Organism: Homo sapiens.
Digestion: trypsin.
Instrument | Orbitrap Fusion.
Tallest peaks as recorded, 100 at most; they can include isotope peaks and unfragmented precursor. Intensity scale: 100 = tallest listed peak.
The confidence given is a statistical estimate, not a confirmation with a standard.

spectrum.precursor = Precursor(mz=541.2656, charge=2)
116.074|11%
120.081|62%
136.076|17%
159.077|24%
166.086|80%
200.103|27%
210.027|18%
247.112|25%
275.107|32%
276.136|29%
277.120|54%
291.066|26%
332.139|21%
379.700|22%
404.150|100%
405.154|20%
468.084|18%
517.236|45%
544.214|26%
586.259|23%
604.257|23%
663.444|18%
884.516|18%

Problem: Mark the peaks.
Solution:
ion	m/z
y1	166.086
b2	275.107
b3	404.150
b4	517.236
y2-18	276.136
y2-17	277.120
a2	247.112
internal-SA	159.077
internal-AQ	200.103
internal-C(cm)E	291.066
Imm-F	120.081
b3 isotope	405.154

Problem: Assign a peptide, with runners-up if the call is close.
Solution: {"LC(cm)ELLSAQF": "99%"}

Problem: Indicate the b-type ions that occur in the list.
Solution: b2, b3 and b4.

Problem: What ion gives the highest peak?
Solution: m/z 404.150 is assigned as b3, that is, the first 3 residues (LCE), charge 1+.

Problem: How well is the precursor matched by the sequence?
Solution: Expected m/z 541.2654; deviation +0.5 ppm.